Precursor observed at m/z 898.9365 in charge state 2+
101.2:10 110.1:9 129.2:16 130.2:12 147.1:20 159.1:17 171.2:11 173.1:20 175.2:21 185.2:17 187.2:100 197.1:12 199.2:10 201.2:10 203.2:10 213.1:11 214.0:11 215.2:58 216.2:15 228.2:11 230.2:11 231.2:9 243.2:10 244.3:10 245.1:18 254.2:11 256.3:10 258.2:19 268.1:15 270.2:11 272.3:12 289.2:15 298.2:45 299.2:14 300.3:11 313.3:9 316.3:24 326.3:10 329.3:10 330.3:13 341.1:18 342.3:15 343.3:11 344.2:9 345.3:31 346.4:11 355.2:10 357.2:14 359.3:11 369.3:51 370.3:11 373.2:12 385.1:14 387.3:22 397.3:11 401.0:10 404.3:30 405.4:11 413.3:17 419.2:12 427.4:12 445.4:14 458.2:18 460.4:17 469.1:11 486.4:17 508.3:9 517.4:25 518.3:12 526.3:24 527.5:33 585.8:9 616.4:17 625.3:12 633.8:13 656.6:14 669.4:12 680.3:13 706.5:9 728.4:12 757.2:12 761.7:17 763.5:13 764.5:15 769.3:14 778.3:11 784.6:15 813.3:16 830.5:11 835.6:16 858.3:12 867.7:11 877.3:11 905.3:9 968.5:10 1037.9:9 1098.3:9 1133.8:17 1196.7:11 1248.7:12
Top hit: TLTAVDC[+57.0215]C[+57.0215]LM[+15.9949]VIDAAK
Confidence: very high, 99%
Chemical formula: C74H129N19O26S3
Matched intensity: 33%
Bonds covered: 11 of 15
Neutral mass: 1795.858 Da
Residues whose order the peaks leave open: T1-L2, C7-L9
Peak labels: 129.2 (y_1-H2O), 147.1 (y_1), 187.2 (a_2), 201.2 (y_2-NH3), 215.2 (b_2), 289.2 (y_3), 298.2 (b_3-H2O), 316.3 (b_3), 359.3 (a_4), 369.3 (b_4-H2O), 370.3 (b_4-H2O iso1), 387.3 (b_4), 404.3 (y_4), 405.4 (y_4 iso1), 486.4 (b_5), 517.4 (y_5), 518.3 (y_5 iso1), 616.4 (y_6), 763.5 (y_7), 1196.7 (y_10)

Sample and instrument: Sample species: Salmonella phage SPN3US. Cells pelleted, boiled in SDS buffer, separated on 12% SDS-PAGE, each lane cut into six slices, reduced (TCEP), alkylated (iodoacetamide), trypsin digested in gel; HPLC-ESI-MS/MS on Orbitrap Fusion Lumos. Recorded for this sample: material: cells; medium: M9CA medium with glucose. The digesting enzyme was trypsin. Acquired on Orbitrap Fusion Lumos. Low-resolution MS/MS; allow 0.5 m/z on fragment masses.